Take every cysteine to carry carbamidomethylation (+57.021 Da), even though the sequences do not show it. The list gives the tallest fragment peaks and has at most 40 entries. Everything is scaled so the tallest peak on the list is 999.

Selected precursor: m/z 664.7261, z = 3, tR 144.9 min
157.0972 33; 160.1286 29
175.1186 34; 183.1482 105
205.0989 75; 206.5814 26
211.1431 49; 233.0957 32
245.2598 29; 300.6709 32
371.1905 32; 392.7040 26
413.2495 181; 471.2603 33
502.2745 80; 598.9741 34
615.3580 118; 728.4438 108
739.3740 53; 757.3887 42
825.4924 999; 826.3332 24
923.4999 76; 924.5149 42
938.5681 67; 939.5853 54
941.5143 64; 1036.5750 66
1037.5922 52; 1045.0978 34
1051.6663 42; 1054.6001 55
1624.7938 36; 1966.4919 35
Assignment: TMGPIGVTLALLPLLQQAR [0.99]
PTMs: none | Source protein: Retinol dehydrogenase 5 (RDH5, Q92781) | Stretches of unproven order: T1-M2, G3-T8, L9-A10, Q16-A18
Peak identities: int. GV (157.0972); y1 (175.1186); int. PI-CO (183.1482); a2 (205.0989); int. PI (211.1431); b2 (233.0957); y7^2 (413.2495); y4 (502.2745); y5 (615.3580); y6 (728.4438); b8-H2O (739.3740); b8 (757.3887); y7 (825.4924); b10-H2O (923.4999); y8 (938.5681); b10 (941.5143); b11-H2O (1036.5750); y9 (1051.6663); b11 (1054.6001)

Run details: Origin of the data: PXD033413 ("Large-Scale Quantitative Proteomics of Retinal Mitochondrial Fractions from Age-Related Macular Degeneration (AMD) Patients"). The sample was sourced from Homo sapiens. Sample conditions: material: retinal pigment epithelium, organelle-enriched fraction; clinical group: early AMD (Minnesota Grading System stage 2). Peptides were generated by digestion with trypsin. Spectrometer: Orbitrap Fusion Lumos.